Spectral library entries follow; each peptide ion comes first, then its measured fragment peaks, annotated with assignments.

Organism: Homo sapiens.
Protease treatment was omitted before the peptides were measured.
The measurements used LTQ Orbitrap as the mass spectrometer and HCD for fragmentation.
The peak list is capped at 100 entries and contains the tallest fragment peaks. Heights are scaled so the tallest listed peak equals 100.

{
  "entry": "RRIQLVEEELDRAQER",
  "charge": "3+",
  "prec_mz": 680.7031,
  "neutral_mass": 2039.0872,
  "msms": [[675.027, 100, "precursor-NH3^3+"], [666.694, 28], [330.181, 18, "y5^2+"], [129.102, 16], [674.698, 14, "precursor-H2O^3+"], [661.021, 14], [933.993, 10, "b15^2+ iso1"], [628.667, 10, "y15^3+"], [175.118, 10, "y1"], [933.494, 8, "b15^2+"], [660.690, 7], [573.278, 7, "y9^2+"], [722.866, 7], [508.758, 6, "y8^2+"], [669.355, 6], [444.237, 5, "y7^2+"], [942.502, 4, "y15^2+"], [691.373, 4, "b11^2+"], [136.075, 4], [1381.736, 3, "b11"], [924.978, 3, "b15-NH3^2+"], [120.080, 3], [895.544, 3, "b7"], [864.448, 3, "y14^2+"], [642.702, 3], [226.117, 3], [913.025, 2], [848.980, 2], [240.133, 2], [714.351, 2], [667.687, 2], [157.108, 2, "b2^2+"], [685.246, 2], [669.025, 2], [868.974, 2, "b14^2+"], [183.149, 2], [622.018, 2], [116.070, 2], [110.071, 2], [503.255, 2, "y4"], [556.164, 2], [1024.585, 2, "b8"], [254.160, 2], [585.251, 2], [827.431, 2], [239.094, 2], [659.352, 2, "y5"], [591.686, 2], [789.375, 2], [600.195, 2], [258.107, 1, "internal QE"], [649.829, 1], [448.275, 1, "b7^2+"], [244.128, 1], [777.647, 1], [685.351, 1], [777.893, 1], [666.359, 1], [245.112, 1], [773.390, 1], [803.318, 1], [599.705, 1], [684.849, 1], [870.441, 1, "y7-NH3"], [663.334, 1], [115.086, 1], [656.356, 1], [225.042, 1], [658.945, 1], [677.345, 1], [543.275, 1], [227.102, 1], [741.389, 1], [659.147, 1], [1153.624, 1, "b9"], [643.302, 1], [1007.556, 1, "b8-NH3"], [403.728, 1], [112.087, 1, "imm. R-NH3"], [257.123, 1], [591.189, 1], [670.639, 1], [671.351, 1], [891.455, 1], [878.513, 1, "b7-NH3"], [147.076, 1], [798.397, 1], [637.322, 1], [646.340, 1], [773.636, 1], [667.091, 1], [655.675, 1], [744.377, 1], [713.857, 1], [761.896, 1], [211.143, 1], [568.534, 1], [788.912, 1], [676.243, 1], [788.400, 1]]
}
Probability correct: 99%

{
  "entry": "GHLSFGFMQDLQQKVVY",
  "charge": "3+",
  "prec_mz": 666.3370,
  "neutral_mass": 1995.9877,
  "msms": [[746.359, 100, "b7"], [129.102, 99], [182.081, 83, "y1"], [136.075, 62, "imm. Y"], [195.087, 52, "b2"], [165.054, 52], [120.080, 47, "imm. F"], [308.170, 43, "b3"], [544.342, 41], [281.148, 39, "y2"], [1361.624, 34, "b12"], [858.925, 33, "b15^2+"], [877.399, 33, "b8"], [621.753, 32], [240.133, 31], [133.085, 30], [1120.479, 28, "b10"], [599.292, 27, "b6"], [1233.570, 26, "b11"], [130.065, 26], [1489.688, 26, "b13"], [229.154, 24], [257.159, 22, "internal QK"], [239.149, 20], [395.202, 19, "b4"], [648.359, 19], [612.329, 16], [699.799, 15], [570.233, 14], [244.092, 13, "internal QD"], [524.259, 13, "b5-H2O"], [576.066, 13], [745.345, 13, "b13^2+"], [809.391, 12, "b14^2+"], [337.150, 12], [499.282, 12], [1005.456, 12, "b9"], [368.192, 12], [485.234, 12, "internal QDLQ"], [594.319, 12], [542.272, 12, "b5"], [110.071, 11, "imm. H"], [183.149, 11], [260.105, 11, "internal MQ"], [1522.769, 11], [630.340, 10], [592.060, 10], [357.175, 10, "internal QDL"], [863.378, 10], [201.123, 10, "internal LS"], [728.347, 9, "b7-H2O"], [186.123, 9], [850.423, 9, "b15-NH3^2+"], [712.392, 9], [621.059, 9], [375.133, 9, "internal MQD"], [167.092, 9, "a2"], [170.059, 9], [718.366, 9, "a7"], [1409.680, 9], [185.164, 9], [681.322, 9, "b12^2+"], [213.123, 9], [844.933, 8], [636.371, 8, "y5"], [203.102, 8], [777.863, 8], [159.091, 8], [741.387, 7], [370.208, 7, "internal LQQ"], [508.313, 7, "y4"], [812.464, 7], [575.910, 7], [552.232, 7, "b10-NH3^2+"], [178.232, 7], [242.149, 7, "internal LQ"], [637.300, 7], [703.915, 7], [177.111, 7], [408.188, 7], [555.563, 7], [992.539, 7, "y8"], [595.280, 7], [560.746, 7, "b10^2+"], [685.318, 7], [910.000, 7], [190.050, 7], [849.928, 7, "b15-H2O^2+"], [787.153, 7], [543.337, 7], [1175.580, 7], [184.072, 7], [178.061, 7], [684.407, 7], [147.043, 7], [811.467, 7], [849.403, 7, "a8"], [565.903, 6], [764.422, 6, "y6"], [641.272, 6]]
}
Probability correct: 99%

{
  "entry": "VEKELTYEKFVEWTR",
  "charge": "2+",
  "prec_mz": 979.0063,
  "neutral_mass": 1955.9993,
  "msms": [[1358.668, 100, "y10"], [1257.620, 91, "y9"], [129.102, 84], [1471.751, 59, "y11"], [1094.558, 54, "y8"], [486.254, 50, "b4"], [865.448, 49, "y13^2+ iso1"], [965.515, 49, "y7"], [864.947, 42, "y13^2+"], [837.423, 39, "y6"], [1600.796, 38, "y12"], [240.133, 34, "internal EK-H2O"], [462.243, 30, "y3"], [970.500, 23], [468.243, 18, "b4-H2O"], [175.118, 18, "y1"], [591.285, 18, "y4"], [229.117, 16, "b2"], [599.338, 15, "b5"], [133.064, 15], [371.227, 14, "internal KEL"], [138.054, 13], [800.901, 13, "y12^2+"], [201.123, 12, "a2"], [929.470, 12, "y14^2+"], [690.355, 12, "y5"], [700.387, 12, "b6"], [258.144, 11, "internal EK"], [920.461, 11, "y14-H2O^2+"], [736.380, 10, "y11^2+"], [136.075, 10, "imm. Y"], [276.165, 10, "y2"], [357.212, 9, "b3"], [969.999, 9, "precursor-H2O^2+"], [571.342, 9, "a5"], [369.175, 9, "internal EKE-H2O"], [339.165, 9], [472.274, 9, "internal KELT"], [1268.648, 8], [1341.656, 8, "y10-H2O iso1"], [387.186, 8, "internal EKE"], [948.496, 8, "y7-NH3"], [863.444, 8, "b7"], [1366.717, 8, "b11"], [415.180, 7], [204.086, 7], [682.376, 7, "b6-H2O"], [189.086, 7], [1728.891, 6, "y13"], [855.942, 6, "y13-H2O^2+"], [746.370, 6], [159.091, 6, "imm. W"], [286.138, 6], [992.492, 6, "b8"], [151.126, 6], [1454.733, 6, "y11-NH3"], [1583.795, 6], [155.081, 6], [581.327, 6, "b5-H2O"], [679.837, 6, "y10^2+"], [1340.653, 6, "y10-H2O"], [168.065, 6], [911.457, 5], [268.129, 5], [961.504, 5], [171.076, 5], [339.201, 5, "b3-H2O"], [1267.643, 5, "b10"], [151.105, 5], [1040.529, 5], [903.926, 5], [243.133, 5, "internal EL"], [454.264, 5], [452.251, 5], [1358.479, 5], [213.122, 5], [326.169, 4], [126.054, 4], [450.233, 4], [489.232, 4], [195.112, 4], [629.314, 4, "y9^2+"], [1276.252, 4], [846.943, 4], [397.168, 4], [845.443, 4, "b7-H2O"], [1038.470, 4], [1136.959, 4], [1206.294, 4], [948.071, 4], [186.075, 4], [759.376, 4], [1109.213, 4], [1120.571, 4], [1582.799, 4], [528.267, 4], [1023.462, 4], [1300.651, 4], [1113.477, 4], [795.591, 4]]
}
Probability correct: 99%

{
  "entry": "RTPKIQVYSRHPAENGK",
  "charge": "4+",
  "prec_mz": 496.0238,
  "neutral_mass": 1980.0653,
  "msms": [[442.737, 100], [440.721, 44], [483.302, 43, "b4"], [629.319, 34, "y11^2+"], [491.767, 33, "precursor-NH3^4+"], [492.017, 32, "precursor-NH3^4+ iso1"], [402.799, 31], [579.784, 31, "y10^2+"], [693.347, 27, "y12^2+"], [129.102, 25, "y1-H2O"], [383.788, 23], [424.725, 22], [684.835, 21, "y12-NH3^2+"], [401.801, 18], [612.659, 18, "b16^3+ iso1"], [594.335, 17], [289.691, 16, "b5-H2O^2+"], [683.887, 15, "b11^2+"], [615.308, 15, "y6"], [372.234, 15], [612.328, 13, "b16^3+"], [618.330, 13], [555.304, 12, "b14^3+"], [593.318, 12, "b15^3+"], [284.699, 12], [308.157, 11, "y6^2+"], [298.696, 11, "b5^2+"], [615.358, 10, "b10^2+"], [458.732, 9], [258.155, 9, "b2"], [382.786, 9], [512.290, 9, "b13^3+"], [398.262, 9], [487.512, 8], [147.112, 8, "y1"], [596.386, 8, "b5"], [456.895, 7], [318.176, 7, "y3"], [487.264, 7], [468.727, 7], [498.252, 7, "y9^2+"], [130.086, 6, "y1-NH3"], [204.134, 6, "y2"], [491.521, 6, "precursor-H2O^4+"], [500.262, 6, "y13^3+"], [749.889, 6, "y13^2+"], [400.796, 6], [456.260, 6, "b11^3+"], [620.806, 5, "y11-NH3^2+"], [242.153, 5, "b4^2+"], [110.071, 5, "imm. H"], [477.804, 5], [571.273, 5, "y10-NH3^2+"], [410.573, 5, "b10^3+"], [568.391, 5, "a5"], [676.324, 5], [518.254, 5, "y5"], [606.652, 5], [195.112, 5], [502.959, 5], [419.795, 4], [226.154, 4, "internal PK"], [456.563, 4], [485.268, 4], [485.017, 4], [469.722, 4], [467.728, 4], [338.803, 4], [408.732, 4], [452.719, 4], [406.712, 4], [575.313, 4, "y15^3+"], [447.218, 4, "y4"], [686.881, 4], [318.790, 3], [186.123, 3, "y2-H2O"], [200.139, 3], [412.260, 3, "b7^2+"], [280.867, 3], [643.331, 3], [424.772, 3], [380.735, 3], [462.568, 3, "y12^3+"], [675.378, 3, "b11-NH3^2+"], [441.743, 3], [545.971, 3], [362.723, 3, "b6^2+"], [301.149, 3, "y3-NH3"], [513.775, 3], [684.340, 3, "y12-H2O^2+"], [514.715, 3], [675.822, 3], [437.808, 3], [136.075, 3, "imm. Y"], [598.279, 3, "y6-NH3"], [503.626, 3], [214.129, 3], [412.183, 3, "internal PAEN"], [670.392, 3], [297.670, 3]]
}
Probability correct: 99%

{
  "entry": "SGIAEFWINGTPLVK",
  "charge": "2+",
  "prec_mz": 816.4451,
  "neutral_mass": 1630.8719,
  "msms": [[456.316, 100, "y4"], [841.510, 60, "y8"], [1027.589, 58, "y9"], [728.427, 52, "y7"], [258.143, 44, "b3"], [1174.655, 42, "y10"], [1303.696, 23, "y11"], [614.385, 23, "y6"], [201.086, 20, "internal AE"], [329.180, 19, "b4"], [246.180, 17, "y2"], [1374.736, 16, "y12"], [458.222, 14, "b5"], [211.143, 14, "internal PL"], [120.080, 13, "imm. F"], [159.091, 13, "imm. W"], [310.211, 13, "internal PLV"], [348.153, 13, "internal AEF"], [129.102, 13, "y1-H2O"], [430.227, 10, "a5"], [440.212, 10, "b5-H2O"], [605.289, 10, "b6"], [334.153, 9, "internal FW"], [791.368, 9, "b7"], [345.138, 9], [147.112, 8, "y1"], [577.296, 7, "a6"], [1156.639, 7, "y10-H2O"], [185.127, 6, "internal IA"], [492.206, 6], [1009.576, 6, "y9-H2O"], [587.280, 6, "b6-H2O"], [130.085, 6, "y1-NH3"], [136.075, 6], [240.133, 6, "b3-H2O"], [327.128, 5], [183.148, 5, "internal PL-CO"], [226.117, 5], [711.402, 5, "y7-NH3"], [560.269, 5], [355.068, 5], [557.363, 5, "y5"], [412.216, 5], [360.190, 5], [1010.561, 5, "y9-NH3"], [272.174, 4], [763.375, 4, "a7"], [314.169, 4, "internal IAE"], [173.091, 4, "internal AE-CO"], [824.490, 4, "y8-NH3"], [596.374, 4, "y6-H2O"], [599.277, 4], [213.122, 4], [269.147, 4], [710.415, 4, "y7-H2O"], [470.235, 4], [341.179, 4], [1118.546, 4], [572.280, 4], [171.111, 4, "internal GI"], [534.231, 4, "internal AEFW"], [230.148, 4, "a3"], [228.169, 3, "y2-H2O"], [377.216, 3], [463.196, 3, "internal EFW"], [660.274, 3], [904.451, 3, "b8"], [169.132, 3], [359.264, 3, "y3"], [752.200, 3], [526.288, 3], [115.086, 3], [288.118, 3], [823.499, 3, "y8-H2O"], [273.118, 3, "internal NGT"], [564.311, 3], [247.106, 3], [274.101, 3], [662.091, 3], [1285.688, 3, "y11-H2O"], [559.284, 3], [468.277, 3], [241.152, 3], [403.159, 3], [461.236, 3, "internal IAEF"], [249.122, 3, "internal EF-CO"], [702.326, 3], [301.184, 3, "a4"], [1032.689, 3], [476.246, 3], [157.132, 3, "internal IA-CO"], [445.185, 3, "internal EFW-H2O"], [342.163, 3], [395.190, 3], [277.116, 3, "internal EF"], [582.320, 2], [110.071, 2], [649.991, 2], [411.260, 2, "internal TPLV"], [764.406, 2, "y14-NH3^2+"]]
}
Probability correct: 99%